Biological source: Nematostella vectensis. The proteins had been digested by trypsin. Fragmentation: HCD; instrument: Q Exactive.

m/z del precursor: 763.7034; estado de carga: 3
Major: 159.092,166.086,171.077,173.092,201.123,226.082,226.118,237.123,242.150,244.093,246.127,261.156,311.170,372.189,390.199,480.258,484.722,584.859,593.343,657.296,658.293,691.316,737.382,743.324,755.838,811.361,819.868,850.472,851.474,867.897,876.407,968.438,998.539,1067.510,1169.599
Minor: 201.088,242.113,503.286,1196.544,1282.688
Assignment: WAGHQYPQVENAEQLLSTAF
Confidence: very strong
Modifications: none | Chemical formula: C104H149N27O32 | Precursor error: +0.9 ppm | Bond coverage: 10 of 19 | Protein's organism: Nematostella vectensis | Stretches of unproven order: W1-Y6, P7-Q8, N11-A12, L16-T18
What each peak is: 159.092 = imm. W | 166.086 = y1 | 173.092 = int(TA) | 201.088 = int(AE) | 201.123 = int(LS) | 226.082 = int(EN-H2O) | 226.118 = int(PQ) | 237.123 = y2 | 242.150 = int(QL) | 244.093 = int(EN) | 484.722 = b8(2+) | 691.316 = b12(2+) | 743.324 = b6 | 755.838 = b13(2+) | 811.361 = b14-NH3(2+) | 819.868 = b14(2+) | 867.897 = b15-NH3(2+) | 876.407 = b15(2+) | 968.438 = b8 | 1067.510 = b9 | 1196.544 = b10